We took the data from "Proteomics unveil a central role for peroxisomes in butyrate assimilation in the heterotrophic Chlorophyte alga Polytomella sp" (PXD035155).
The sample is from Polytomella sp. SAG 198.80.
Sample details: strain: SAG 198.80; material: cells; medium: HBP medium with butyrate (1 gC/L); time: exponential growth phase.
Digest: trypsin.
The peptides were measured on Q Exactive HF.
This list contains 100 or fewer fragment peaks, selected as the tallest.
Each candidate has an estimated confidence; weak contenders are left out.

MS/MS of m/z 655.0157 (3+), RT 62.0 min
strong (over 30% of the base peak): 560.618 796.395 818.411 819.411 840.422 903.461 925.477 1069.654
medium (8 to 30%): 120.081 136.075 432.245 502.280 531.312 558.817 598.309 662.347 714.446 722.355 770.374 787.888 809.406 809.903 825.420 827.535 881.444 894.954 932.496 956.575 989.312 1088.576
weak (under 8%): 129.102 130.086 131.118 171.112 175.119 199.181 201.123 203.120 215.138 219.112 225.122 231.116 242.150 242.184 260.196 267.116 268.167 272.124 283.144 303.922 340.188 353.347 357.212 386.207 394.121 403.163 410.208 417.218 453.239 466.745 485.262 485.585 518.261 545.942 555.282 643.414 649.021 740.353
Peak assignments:
ion	m/z
y1	175.119
y5	518.261
y7	722.355
y8	819.411
y8 2+	410.208
y9 2+	466.745
y11	1088.576
y16 2+	840.422
y16 3+	560.618
y18 2+	925.477
b2	171.112
b9	932.496
precursor-H2O 3+	649.021
int. GLP	268.167
imm F	120.081
Best candidate: LGLPELTLGVLPGFGGTQR + a potassium ion in place of a proton (+37.956 Da) (site open) - 0.90
Protein match: 3-hydroxyacyl-CoA dehydrogenase (PPAR00522_LOCUS4198, A0A7S0UTE4)
Residues: 128-146
Neutral mass: 1962.025 Da